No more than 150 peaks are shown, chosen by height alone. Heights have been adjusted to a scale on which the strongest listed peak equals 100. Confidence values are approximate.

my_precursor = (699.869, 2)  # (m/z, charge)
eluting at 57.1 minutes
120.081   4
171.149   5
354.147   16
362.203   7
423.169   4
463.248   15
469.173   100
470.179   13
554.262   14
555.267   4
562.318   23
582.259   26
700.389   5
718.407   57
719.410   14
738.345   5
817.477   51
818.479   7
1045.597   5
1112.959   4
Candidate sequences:
1. C[Pyro-carbamidomethyl]PIDIVGVVTGTGK, probability 70%
Neutral mass: 1397.723 Da
Annotated peaks:
- 354.147: b(3)
- 362.203: y(4)
- 463.248: y(5)
- 469.173: b(4)
- 470.179: b(4)+i
- 554.262: a(5)
- 555.267: a(5)+i
- 562.318: y(6)
- 582.259: b(5)
- 718.407: y(8)
- 719.410: y(8)+i
- 738.345: b(7)
- 817.477: y(9)
- 818.479: y(9)+i
- 1045.597: y(11)

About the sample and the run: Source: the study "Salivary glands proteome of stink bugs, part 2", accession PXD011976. This sample is of Nezara viridula origin. Conditions of this sample: material: salivary glands; sex and stage: mature female; extract: soluble protein extract, trypsin digest. Enzymatic digestion was performed using trypsin. Measured on Q Exactive Plus.